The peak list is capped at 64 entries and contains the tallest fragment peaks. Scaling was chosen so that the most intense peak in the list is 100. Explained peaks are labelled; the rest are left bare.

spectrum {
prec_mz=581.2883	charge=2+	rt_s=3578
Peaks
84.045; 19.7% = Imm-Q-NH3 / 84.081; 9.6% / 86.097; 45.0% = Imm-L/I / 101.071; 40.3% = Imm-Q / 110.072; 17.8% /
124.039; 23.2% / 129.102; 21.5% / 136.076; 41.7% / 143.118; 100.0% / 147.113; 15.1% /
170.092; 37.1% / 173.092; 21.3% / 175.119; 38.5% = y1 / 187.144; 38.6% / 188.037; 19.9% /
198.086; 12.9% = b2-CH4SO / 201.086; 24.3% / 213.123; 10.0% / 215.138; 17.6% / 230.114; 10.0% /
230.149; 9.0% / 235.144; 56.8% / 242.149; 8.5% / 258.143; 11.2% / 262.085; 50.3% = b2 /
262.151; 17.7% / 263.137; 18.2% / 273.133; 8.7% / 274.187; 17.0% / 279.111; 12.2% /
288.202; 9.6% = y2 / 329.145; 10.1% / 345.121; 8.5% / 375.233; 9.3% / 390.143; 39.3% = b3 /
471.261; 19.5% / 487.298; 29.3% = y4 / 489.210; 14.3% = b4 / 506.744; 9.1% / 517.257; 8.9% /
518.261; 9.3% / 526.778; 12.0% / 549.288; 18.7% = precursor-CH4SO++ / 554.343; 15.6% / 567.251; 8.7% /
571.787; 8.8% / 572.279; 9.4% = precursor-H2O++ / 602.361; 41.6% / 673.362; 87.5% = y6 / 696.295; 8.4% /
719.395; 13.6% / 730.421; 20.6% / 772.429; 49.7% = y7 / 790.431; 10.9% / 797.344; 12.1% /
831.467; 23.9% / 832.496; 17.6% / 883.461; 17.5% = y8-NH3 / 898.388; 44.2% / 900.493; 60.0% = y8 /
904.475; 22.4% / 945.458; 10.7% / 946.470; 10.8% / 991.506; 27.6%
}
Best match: (+57.02)-GM(+15.99)QVADAQLR
P(correct): 90%
Modified residues: carbamidomethylation on the N-terminus and oxidation on M2
Bonds covered: 6 of 9
Stretches of unproven order: G1-M2, A5-D6, A7-Q8

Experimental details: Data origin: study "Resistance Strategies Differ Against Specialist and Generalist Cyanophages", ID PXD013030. Protein digestion was performed with trypsin. Tandem mass spectra were obtained on Q Exactive by means of HCD fragmentation.